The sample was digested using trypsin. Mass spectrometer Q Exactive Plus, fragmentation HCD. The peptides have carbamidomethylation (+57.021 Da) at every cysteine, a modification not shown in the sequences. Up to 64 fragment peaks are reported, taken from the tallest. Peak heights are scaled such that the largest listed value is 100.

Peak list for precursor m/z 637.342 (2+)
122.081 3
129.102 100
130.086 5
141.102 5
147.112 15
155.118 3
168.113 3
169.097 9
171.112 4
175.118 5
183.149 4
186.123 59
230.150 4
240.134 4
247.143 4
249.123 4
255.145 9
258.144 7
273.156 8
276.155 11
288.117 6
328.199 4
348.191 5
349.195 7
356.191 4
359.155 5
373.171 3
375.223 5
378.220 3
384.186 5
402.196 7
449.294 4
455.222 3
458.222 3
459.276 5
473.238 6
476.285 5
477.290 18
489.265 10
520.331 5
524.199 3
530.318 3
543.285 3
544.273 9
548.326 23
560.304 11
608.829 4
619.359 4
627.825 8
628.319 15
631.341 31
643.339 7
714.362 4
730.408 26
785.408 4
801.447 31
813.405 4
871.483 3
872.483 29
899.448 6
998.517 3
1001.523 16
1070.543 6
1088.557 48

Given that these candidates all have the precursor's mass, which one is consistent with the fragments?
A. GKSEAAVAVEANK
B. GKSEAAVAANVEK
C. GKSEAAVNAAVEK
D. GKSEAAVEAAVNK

Choice B, GKSEAAVAANVEK. Ion matches (b and y): 15 for A, 21 for B, 18 for C and 14 for D.

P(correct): 0.99
Identified fragments:
147.112: y1
276.155: y2
375.223: y3
489.265: y4
560.304: y5
631.341: y6
730.408: y7
801.447: y8
872.483: y9
1001.523: y10
1088.557: y11
608.829: y12++
186.123: b2
273.156: b3
402.196: b4
473.238: b5
544.273: b6
643.339: b7
785.408: b9
899.448: b10
998.517: b11
129.102: y1-H2O
130.086: y1-NH3
258.144: y2-H2O
1070.543: y11-H2O
168.113: b2-H2O
169.097: b2-NH3
255.145: b3-H2O
384.186: b4-H2O
455.222: b5-H2O
171.112: internal AV
288.117: internal SEA
356.191: internal VAAN
359.155: internal SEAA